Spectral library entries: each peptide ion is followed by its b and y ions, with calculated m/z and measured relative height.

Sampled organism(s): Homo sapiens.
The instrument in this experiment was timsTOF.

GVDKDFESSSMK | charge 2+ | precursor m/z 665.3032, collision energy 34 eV
[400.219,24%](b4+) [452.217,79%](y4+) [515.246,55%](b5+) [539.249,50%](y5+) [662.314,79%](b6+) [668.292,68%](y6+) [791.357,23%](b7+) [815.360,28%](y7+)
[930.387,24%](y8+) [965.421,42%](b9+) [1058.482,81%](y9+) [1173.509,85%](y10+) [1183.494,100%](b11+)

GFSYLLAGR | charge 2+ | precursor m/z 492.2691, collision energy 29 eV
[232.140,25%](y2+) [292.129,47%](b3+) [303.178,63%](y3+) [416.262,79%](y4+) [529.346,49%](y5+) [692.409,52%](y6+) [779.441,100%](y7+)

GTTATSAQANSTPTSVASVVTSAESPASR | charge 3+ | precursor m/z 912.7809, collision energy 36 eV
[259.140,51%](y5++) [262.151,29%](y2+) [331.161,24%](b4+) [430.241,37%](y4+) [432.209,56%](b5+) [453.220,48%](y9++) [502.754,34%](y10++) [517.273,100%](y5+)
[519.241,53%](b6+) [552.288,49%](y11++) [590.278,36%](b7+) [595.804,66%](y12++) [631.323,58%](y13++) [646.315,76%](y6+) [680.857,58%](y14++) [717.353,70%](y7+)
[718.337,55%](b8+) [789.374,30%](b9+) [804.385,95%](y8+) [903.417,36%](b10+) [905.432,57%](y9+) [917.463,32%](y19++) [990.449,22%](b11+) [1004.501,43%](y10+)
[1091.496,22%](b12+) [1103.569,25%](y11+) [1109.551,36%](y23++) [1153.067,37%](y24++) [1190.601,46%](y12+) [1261.638,79%](y13+) [1289.597,34%](b14+) [1376.629,42%](b15+)

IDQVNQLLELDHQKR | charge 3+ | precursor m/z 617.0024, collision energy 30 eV
[229.118,28%](b2+) [303.214,23%](y2+) [342.183,17%](y5++) [357.177,100%](b3+) [398.725,66%](y6++) [456.245,15%](b4+) [463.246,35%](y7++) [519.788,47%](y8++)
[568.331,46%](y4+) [576.330,39%](y9++) [640.359,56%](y10++) [683.358,39%](y5+) [697.381,71%](y11++) [698.347,12%](b6+) [709.867,43%](b12++) [746.915,56%](y12++)
[796.442,40%](y6+) [810.944,33%](y13++) [811.431,37%](b7+) [868.458,34%](y14++) [925.485,21%](y7+) [1038.569,13%](y8+) [1053.557,28%](b9+) [1151.653,29%](y9+)
[1279.712,14%](y10+) [1393.755,13%](y11+)

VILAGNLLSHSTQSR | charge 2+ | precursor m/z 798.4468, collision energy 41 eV
[326.244,72%](b3+) [491.257,69%](y4+) [568.345,90%](b6+) [578.289,63%](y5+) [681.429,36%](b7+) [715.348,46%](y6+) [802.380,100%](y7+) [915.464,79%](y8+)
[1018.604,35%](b10+) [1105.636,80%](b11+) [1142.591,43%](y10+) [1199.613,30%](y11+) [1270.650,37%](y12+)

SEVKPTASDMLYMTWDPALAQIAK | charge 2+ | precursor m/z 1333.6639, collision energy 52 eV
[444.245,41%](b4+) [713.383,30%](b7+) [811.504,96%](y8+) [915.442,100%](b9+) [1453.670,42%](b13+)